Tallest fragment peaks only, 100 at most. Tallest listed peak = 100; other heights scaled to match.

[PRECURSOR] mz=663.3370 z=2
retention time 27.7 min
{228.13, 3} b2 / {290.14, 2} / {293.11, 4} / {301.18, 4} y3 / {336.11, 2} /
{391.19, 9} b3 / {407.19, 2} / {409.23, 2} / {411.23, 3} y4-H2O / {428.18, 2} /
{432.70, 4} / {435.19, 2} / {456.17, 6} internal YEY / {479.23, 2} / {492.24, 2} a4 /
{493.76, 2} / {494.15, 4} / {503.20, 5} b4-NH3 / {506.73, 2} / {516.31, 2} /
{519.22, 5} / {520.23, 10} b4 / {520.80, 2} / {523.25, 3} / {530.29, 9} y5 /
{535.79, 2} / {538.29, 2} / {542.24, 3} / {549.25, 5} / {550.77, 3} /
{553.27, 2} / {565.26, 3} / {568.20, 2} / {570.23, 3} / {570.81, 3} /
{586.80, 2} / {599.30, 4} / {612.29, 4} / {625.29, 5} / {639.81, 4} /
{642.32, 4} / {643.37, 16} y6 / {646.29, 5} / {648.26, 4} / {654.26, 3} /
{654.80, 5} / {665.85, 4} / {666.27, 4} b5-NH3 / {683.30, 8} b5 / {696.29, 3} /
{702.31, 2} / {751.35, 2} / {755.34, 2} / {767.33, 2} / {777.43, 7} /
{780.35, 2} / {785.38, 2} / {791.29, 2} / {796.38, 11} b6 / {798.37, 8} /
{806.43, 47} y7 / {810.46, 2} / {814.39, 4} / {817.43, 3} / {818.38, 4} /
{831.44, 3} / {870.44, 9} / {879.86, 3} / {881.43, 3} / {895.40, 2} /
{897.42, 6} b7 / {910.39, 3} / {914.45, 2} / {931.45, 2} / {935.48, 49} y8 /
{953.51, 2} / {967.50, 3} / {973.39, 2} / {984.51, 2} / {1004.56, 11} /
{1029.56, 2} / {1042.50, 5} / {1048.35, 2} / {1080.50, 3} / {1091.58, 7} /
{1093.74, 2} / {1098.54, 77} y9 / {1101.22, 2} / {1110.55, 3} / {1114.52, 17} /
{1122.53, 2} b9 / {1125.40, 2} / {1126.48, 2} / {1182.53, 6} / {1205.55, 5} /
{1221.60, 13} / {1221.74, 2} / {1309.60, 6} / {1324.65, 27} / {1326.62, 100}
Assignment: NIYEYITQPGK
Chance of being right: 99%
Mods: none
Calculated monoisotopic mass: 1324.6663 Da
Share of listed intensity explained: 40%
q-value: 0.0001
Protein match: Actin cytoskeleton-regulatory complex protein SLA1 (PDIGIT_LOCUS5138, A0A9W4XHH1)
Position in protein: 288-298
Organism: Periconia digitata
Neutral mass: 1324.659 Da
Stretches of unproven order: N1-I2, G10-K11

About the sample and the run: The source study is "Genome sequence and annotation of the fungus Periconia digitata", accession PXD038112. Sampled organism(s): Periconia digitata. Conditions of this sample: strain: Y3 (CNCM I-4278); material: mycelium. For digestion, trypsin was used. The mass spectrometer used for acquisition was timsTOF Pro.